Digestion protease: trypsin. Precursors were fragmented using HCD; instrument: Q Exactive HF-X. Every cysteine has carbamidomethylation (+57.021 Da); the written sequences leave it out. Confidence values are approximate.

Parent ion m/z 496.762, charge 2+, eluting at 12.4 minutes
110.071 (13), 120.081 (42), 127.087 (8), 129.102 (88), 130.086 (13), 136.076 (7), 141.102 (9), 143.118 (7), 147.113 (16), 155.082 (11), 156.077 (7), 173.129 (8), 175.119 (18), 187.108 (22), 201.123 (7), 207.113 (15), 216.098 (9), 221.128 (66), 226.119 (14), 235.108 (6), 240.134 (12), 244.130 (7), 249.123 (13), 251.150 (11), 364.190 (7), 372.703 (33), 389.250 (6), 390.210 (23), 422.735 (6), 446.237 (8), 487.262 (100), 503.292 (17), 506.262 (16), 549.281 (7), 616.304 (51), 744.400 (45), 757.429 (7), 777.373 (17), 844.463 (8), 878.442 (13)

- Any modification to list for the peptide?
  Nope.

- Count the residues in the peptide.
  8 residues.

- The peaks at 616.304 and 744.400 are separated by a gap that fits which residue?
  Peak-to-peak difference 128.096; matches lysine (K), residue mass 128.095.

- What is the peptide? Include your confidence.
  TFKEPSQR [99%]

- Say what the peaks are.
  120.08: imm. F, 175.12: y1, 216.10: internal-SQ, 221.13: a2, 249.12: b2, 364.19: y6-NH3²⁺, 372.70: y6²⁺, 390.21: y3, 446.24: y7²⁺, 487.26: y4, 506.26: b4, 616.30: y5, 744.40: y6

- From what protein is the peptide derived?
  60S ribosomal protein L27 (A0A0F7SI52), residues 100 to 107.

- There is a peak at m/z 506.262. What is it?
  m/z 506.262 represents b4, namely the first 4 residues (TFKE), charge 1+.